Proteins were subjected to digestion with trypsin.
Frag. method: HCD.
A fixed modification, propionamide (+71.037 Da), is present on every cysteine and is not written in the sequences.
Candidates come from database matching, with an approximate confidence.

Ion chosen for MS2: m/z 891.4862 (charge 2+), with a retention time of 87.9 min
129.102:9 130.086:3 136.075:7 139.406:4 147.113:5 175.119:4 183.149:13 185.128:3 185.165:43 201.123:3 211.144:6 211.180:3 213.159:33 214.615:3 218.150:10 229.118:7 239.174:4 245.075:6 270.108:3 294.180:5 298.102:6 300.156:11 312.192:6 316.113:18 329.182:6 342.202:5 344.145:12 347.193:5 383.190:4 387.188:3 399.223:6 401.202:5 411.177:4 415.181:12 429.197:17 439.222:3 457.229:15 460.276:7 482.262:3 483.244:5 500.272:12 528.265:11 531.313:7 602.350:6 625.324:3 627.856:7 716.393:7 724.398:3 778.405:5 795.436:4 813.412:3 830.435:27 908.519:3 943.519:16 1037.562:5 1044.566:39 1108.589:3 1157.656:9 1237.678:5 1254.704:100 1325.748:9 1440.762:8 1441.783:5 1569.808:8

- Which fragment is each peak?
  147.113: y1
218.150: y2
347.193: y3
460.276: y4
531.313: y5
602.350: y6
716.393: y7
830.435: y8
943.519: y9
1044.566: y10
1157.656: y11
1254.704: y12
627.856: y12++
1325.748: y13
1440.762: y14
1569.808: y15
213.159: b2
342.202: b3
457.229: b4
528.265: b5
625.324: b6
129.102: y1-H2O
130.086: y1-NH3
201.123: y2-NH3
329.182: y3-H2O
813.412: y8-NH3
1237.678: y12-NH3
439.222: b4-H2O
185.165: a2
500.272: a5
183.149: internal PI-CO
185.128: internal AL
211.144: internal PI
229.118: internal VE
245.075: internal ED
294.180: internal PIT-H2O
298.102: internal EDA-H2O
312.192: internal PIT
316.113: internal EDA
344.145: internal VED
415.181: internal VEDA

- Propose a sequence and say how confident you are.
  #1 LVEDAPITINNAALEAK [firm]

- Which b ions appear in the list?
  b2, b3, b4, b5 and b6.

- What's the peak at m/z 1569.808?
  That peak, m/z 1569.808, is y15: the last 15 residues (EDAPITINNAALEAK), charge 1+.

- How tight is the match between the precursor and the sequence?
  +0.4 ppm, based on a calculated m/z of 891.4858.

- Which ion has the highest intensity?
  The ion at m/z 1254.704 is y12, corresponding to the last 12 residues (PITINNAALEAK), charge 1+.